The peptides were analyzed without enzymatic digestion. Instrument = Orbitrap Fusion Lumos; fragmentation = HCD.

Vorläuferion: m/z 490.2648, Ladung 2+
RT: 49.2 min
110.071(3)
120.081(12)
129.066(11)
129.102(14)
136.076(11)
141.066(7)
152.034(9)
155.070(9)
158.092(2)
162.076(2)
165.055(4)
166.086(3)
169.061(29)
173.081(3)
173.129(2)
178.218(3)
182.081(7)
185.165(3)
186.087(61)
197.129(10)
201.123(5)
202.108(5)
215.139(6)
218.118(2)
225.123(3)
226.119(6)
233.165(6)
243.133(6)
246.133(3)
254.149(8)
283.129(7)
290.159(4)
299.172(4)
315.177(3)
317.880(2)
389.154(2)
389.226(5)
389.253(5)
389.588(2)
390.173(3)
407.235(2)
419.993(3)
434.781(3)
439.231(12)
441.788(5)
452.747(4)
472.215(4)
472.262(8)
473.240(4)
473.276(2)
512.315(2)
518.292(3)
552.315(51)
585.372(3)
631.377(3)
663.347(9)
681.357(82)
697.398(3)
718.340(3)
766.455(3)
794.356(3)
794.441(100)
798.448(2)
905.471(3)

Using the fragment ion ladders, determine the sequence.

For precursor m/z 490.2648 and charge 2+: neutral mass 978.515 Da.

Take water plus a proton (19.018) as the start and read the y series from the C-terminus:
y1 182.081: +163.063 = Y
y2 283.129: +101.048 = T
y3 439.231: +156.102 = R
y4 552.315: +113.084 = L/I
y5 681.357: +129.042 = E
y6 794.441: +113.084 = L/I
MH+ exceeds the last y ion by 185.08, corresponding to tentatively A + N, or G + Q, order unknown

b series, reading in from the N-terminus, initial value a proton (1.007):
b2 186.087: +185.080 = tentatively A + N, or G + Q, order unknown
b3 299.172: +113.085 = L/I
b ion 697.398: +398.226 = a gap of unknown composition
b ion 798.448: +101.050 = T
MH+ less water exceeds the last b ion by 163.06, corresponding to Y

The steps fix <185.080>LELRTY, where a mass stands for residues that they leave open. L is written for L/I.

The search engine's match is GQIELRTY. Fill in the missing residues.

The gap of 185.080 is GQ, calculated 185.080.
Its calculated mass is 978.513 Da, and the precursor gives 978.515.

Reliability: confident, 99%
Labelled peaks: y1 = 182.081; y2 = 283.129; y3 = 439.231; y4 = 552.315; y5 = 681.357; y6 = 794.441; b2 = 186.087; b3 = 299.172; b6 = 697.398; b7 = 798.448; y5-H2O = 663.347; y7-NH3 = 905.471; y7-H2O(2+) = 452.747; b2-NH3 = 169.061; a2 = 158.092; internal IE-CO = 215.139; internal IE-H2O = 225.123; internal IE = 243.133; imm(Y) = 136.076